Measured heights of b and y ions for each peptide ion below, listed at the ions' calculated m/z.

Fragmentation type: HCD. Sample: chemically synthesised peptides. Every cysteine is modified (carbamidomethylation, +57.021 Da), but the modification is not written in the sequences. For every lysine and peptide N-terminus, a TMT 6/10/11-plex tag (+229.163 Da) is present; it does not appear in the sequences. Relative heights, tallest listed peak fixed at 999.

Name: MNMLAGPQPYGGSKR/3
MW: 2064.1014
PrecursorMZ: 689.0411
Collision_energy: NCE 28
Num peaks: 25
175.119 320 y1
266.692 60 y2^2
338.719 40 y4^2
361.211 480 b1
367.230 80 y5^2
448.761 30 y6^2
475.254 280 b2
497.288 999 y7^2
606.294 420 b3
609.843 460 y9^2
638.354 799 y10^2
673.873 639 y11^2
719.378 629 b4
730.415 390 y12^2
733.452 210 y5
790.415 619 b5
795.935 230 y13^2
847.437 689 b6
852.956 450 y14^2
896.515 90 y6
946.002 180 b14^2
993.568 480 y7
1072.548 200 b8
1121.626 50 y8
1275.701 60 y10

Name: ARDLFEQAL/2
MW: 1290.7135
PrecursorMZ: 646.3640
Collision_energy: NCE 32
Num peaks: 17
132.102 120 y1
203.139 170 y2
301.207 20 b1
331.198 40 y3
343.213 20 b4^2
416.748 80 b5^2
457.308 20 b2
481.269 509 b6^2
545.298 999 b7^2
572.335 170 b3
580.817 689 b8^2
685.419 20 b4
832.488 50 b5
961.530 150 b6
991.521 20 y8
1089.589 90 b7
1160.626 20 b8

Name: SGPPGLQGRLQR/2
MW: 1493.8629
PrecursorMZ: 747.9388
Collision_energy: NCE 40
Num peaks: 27
175.119 849 y1
303.178 140 y2
317.202 849 b1
374.224 999 b2
416.262 230 y3
471.276 240 b3
512.804 120 y9^2
540.312 400 b9^2
561.331 250 y10^2
568.329 20 b4
572.363 50 y4
589.841 130 y11^2
596.854 80 b10^2
625.351 539 b5
629.384 50 y5
660.883 260 b11^2
738.435 470 b6
757.443 40 y6
866.493 290 b7
870.527 30 y7
923.515 130 b8
927.548 50 y8
1024.601 140 y9
1079.616 150 b9
1121.654 140 y10
1178.675 140 y11
1192.700 50 b10